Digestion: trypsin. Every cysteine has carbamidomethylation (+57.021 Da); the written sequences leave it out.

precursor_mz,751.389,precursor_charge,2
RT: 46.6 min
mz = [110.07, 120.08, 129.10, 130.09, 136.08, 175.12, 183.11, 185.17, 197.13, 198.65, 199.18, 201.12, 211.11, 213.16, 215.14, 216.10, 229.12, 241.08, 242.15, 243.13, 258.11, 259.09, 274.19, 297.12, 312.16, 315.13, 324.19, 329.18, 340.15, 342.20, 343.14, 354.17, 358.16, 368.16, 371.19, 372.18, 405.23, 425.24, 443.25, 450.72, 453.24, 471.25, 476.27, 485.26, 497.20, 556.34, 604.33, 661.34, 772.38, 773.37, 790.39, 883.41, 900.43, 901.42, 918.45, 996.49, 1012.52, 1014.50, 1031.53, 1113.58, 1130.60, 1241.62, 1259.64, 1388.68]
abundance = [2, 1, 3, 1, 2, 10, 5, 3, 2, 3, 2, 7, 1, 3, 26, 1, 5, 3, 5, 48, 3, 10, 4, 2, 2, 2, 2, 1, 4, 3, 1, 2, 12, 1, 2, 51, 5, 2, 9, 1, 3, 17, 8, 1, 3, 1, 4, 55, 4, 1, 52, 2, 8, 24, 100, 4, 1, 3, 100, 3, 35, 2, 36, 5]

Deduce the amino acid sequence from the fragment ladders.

Precursor m/z = 751.389, charge = 2+, neutral mass = 1500.763 Da.

In the y series, reading runs from the C-terminus and begins at water plus a proton (19.018):
y1 175.12: +156.10 = R
y2 274.19: +99.07 = V
y3 405.23: +131.04 = M
y4 476.27: +71.04 = A
y5 604.33: +128.06 = Q
y6 661.34: +57.01 = G
y7 790.39: +129.05 = E
y8 918.45: +128.06 = Q
y9 1031.53: +113.08 = L/I
y10 1130.60: +99.07 = V
y11 1259.64: +129.04 = E
y12 1388.68: +129.04 = E
From the final y ion to the full peptide (MH+): 113.09 = L/I

The b ions, taken from the N-terminus, build up from a proton (1.007):
b2 243.13: +242.12 = a mass that would fit E + L/I, or K + N
b3 372.18: +129.05 = E
b4 471.25: +99.07 = V

For the matched peptide, IEEVIQEGQAMVR, the calculated mass is 1500.761 Da. The steps do not tell L from I, so the letters chosen there are not shown by the ladders.

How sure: near certain
Identified fragments: 175.12: y1 +R | 274.19: y2 +V | 405.23: y3 +M | 476.27: y4 +A | 604.33: y5 +Q | 661.34: y6 +G | 790.39: y7 +E | 918.45: y8 +Q | 1031.53: y9 +I | 1130.60: y10 +V | 1259.64: y11 +E | 1388.68: y12 +E | 243.13: b2 +IE | 372.18: b3 +E | 471.25: b4 +V | 772.38: y7-H2O | 900.43: y8-H2O | 901.42: y8-NH3 | 450.72: y8-H2O++ | 1014.50: y9-NH3 | 1113.58: y10-NH3 | 1241.62: y11-H2O | 354.17: b3-H2O | 453.24: b4-H2O | 215.14: a2 | 443.25: a4 | 185.17: VI-CO internal | 201.12: EV-CO internal | 211.11: EV-H2O internal | 213.16: VI internal | 229.12: EV internal | 241.08: EE-H2O internal | 242.15: IQ internal | 258.11: QE internal | 259.09: EE internal | 297.12: QEG-H2O internal | 315.13: QEG internal | 324.19: EVI-H2O internal | 340.15: EEV-H2O internal | 342.20: EVI internal | 358.16: EEV internal | 371.19: IQE internal